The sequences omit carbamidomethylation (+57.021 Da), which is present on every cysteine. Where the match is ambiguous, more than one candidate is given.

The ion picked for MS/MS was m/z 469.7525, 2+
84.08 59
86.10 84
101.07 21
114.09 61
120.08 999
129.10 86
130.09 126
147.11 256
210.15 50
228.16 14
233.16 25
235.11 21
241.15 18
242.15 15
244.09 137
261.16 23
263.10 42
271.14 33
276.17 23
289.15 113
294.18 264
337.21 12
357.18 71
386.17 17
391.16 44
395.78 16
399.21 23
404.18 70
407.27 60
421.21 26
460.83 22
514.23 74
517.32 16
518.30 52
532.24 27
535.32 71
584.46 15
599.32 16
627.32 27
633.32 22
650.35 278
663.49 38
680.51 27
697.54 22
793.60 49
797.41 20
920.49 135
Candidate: (fo)-LFDQIFK - 85%; or something else - 15%
PTMs: formylation on the N-terminus; Chemical formula: C46H67N9O12; Calculated mass: 937.4909 Da; Precursor mass error: -0.5 ppm; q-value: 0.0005
Peak annotations: F immonium = 120.08; y5 = 650.35; y2 = 294.18; y1 = 147.11; int(DQ) = 244.09; y1-NH3 = 130.09; b2 = 289.15; y1-H2O = 129.10; L/I immonium = 86.10; b4-H2O = 514.23; int(DQI) = 357.18; y4 = 535.32; b3 = 404.18; a1 = 114.09; y3 = 407.27; K-NH3 immonium = 84.08; y4-NH3 = 518.30; int(FDQ) = 391.16; int(FD) = 263.10; b2-H2O = 271.14; b4 = 532.24; b5-H2O = 627.32; y2-H2O = 276.17; y6++ = 399.21; a2 = 261.16; y5-NH3 = 633.32; Q immonium = 101.07; int(FD-CO) = 235.11; y6 = 797.41; b3-H2O = 386.17; y4-H2O = 517.32; int(QI) = 242.15

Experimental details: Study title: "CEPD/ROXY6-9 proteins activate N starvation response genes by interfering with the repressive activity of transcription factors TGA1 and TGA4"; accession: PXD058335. The sample comes from Arabidopsis thaliana. Recorded for this sample: strain: Col-0; material: root; treatment: biotin 150 µM, 1 h; extract: streptavidin pull-down of biotinylated proteins. The protein sample was treated with trypsin for digestion. Measurements were performed with Q Exactive HF as the instrument. Multiply charged fragments may be listed at their singly charged m/z, since the data were charge-deconvoluted.